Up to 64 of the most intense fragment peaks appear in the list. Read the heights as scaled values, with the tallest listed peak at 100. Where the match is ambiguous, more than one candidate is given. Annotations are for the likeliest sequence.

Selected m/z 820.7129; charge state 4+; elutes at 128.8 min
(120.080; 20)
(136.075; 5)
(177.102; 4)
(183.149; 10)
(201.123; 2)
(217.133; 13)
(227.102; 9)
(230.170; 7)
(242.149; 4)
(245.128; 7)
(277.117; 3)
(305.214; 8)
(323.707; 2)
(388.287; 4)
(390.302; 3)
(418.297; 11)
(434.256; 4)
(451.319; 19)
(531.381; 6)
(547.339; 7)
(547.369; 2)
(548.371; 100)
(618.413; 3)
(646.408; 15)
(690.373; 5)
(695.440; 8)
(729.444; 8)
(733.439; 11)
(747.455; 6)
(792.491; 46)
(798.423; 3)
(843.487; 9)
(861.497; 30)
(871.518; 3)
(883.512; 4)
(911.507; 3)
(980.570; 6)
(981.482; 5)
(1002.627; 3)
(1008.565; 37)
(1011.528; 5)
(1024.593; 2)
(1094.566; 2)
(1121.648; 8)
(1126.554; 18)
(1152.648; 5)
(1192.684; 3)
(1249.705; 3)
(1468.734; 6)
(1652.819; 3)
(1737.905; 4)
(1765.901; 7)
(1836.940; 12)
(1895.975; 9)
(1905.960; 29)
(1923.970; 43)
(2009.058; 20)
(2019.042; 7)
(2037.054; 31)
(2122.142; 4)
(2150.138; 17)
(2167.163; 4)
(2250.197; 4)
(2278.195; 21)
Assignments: 120.080: imm. F | 136.075: imm. Y | 201.123: internal LS | 217.133: internal PF-CO | 242.149: internal LQ | 245.128: internal PF | 305.214: cleaved tag | 390.302: a1 | 418.297: b1 | 451.319: y1 | 531.381: b2 | 548.371: y2 | 618.413: b3 | 695.440: y3 | 733.439: b4 | 792.491: y4 | 1002.627: y6 | 1011.528: b6 | 1126.554: b7 | 1468.734: b9 | 1652.819: b11 | 1737.905: a12 | 1765.901: b12 | 1836.940: b13 | 1895.975: a14 | 1905.960: b14-H2O | 1923.970: b14 | 2009.058: a15 | 2019.042: b15-H2O | 2037.054: b15 | 2122.142: a16 | 2150.138: b16 | 2250.197: a17 | 2278.195: b17
Peptide candidates:
1) (tmtpro)-LLSDYDDWRPSLASLLQPIPFPK(tmtpro), 99%
PTMs: a TMTpro tag on the N-terminus and a TMTpro tag on K23; Molecular formula: C142[13C]14H241N31[15N]4O41; Error: +0.8 ppm; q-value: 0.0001; Measured neutral mass: 3278.822 Da; Order not shown by the fragments: Y5-D6, W8-R9, P10-S11, P18-I19
Likely co-fragmented peptide: (tmtpro)-EIVTNFLAGFEP, charge 2, m/z 820.95; its peaks: 547.339: b2 | 646.408: b3 | 747.455: b4 | 861.497: b5 | 1008.565: b6 | 1121.648: b7 | 1192.684: b8 | 1249.705: b9

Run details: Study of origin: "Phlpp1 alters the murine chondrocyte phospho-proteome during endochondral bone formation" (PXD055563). The sample was prepared from Mus musculus. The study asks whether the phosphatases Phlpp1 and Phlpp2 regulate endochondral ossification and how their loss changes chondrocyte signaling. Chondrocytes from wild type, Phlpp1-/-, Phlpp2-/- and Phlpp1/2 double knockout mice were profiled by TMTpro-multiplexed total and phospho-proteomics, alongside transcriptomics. Protein digestion was performed with trypsin. Tandem mass spectra were obtained on Orbitrap Fusion Lumos.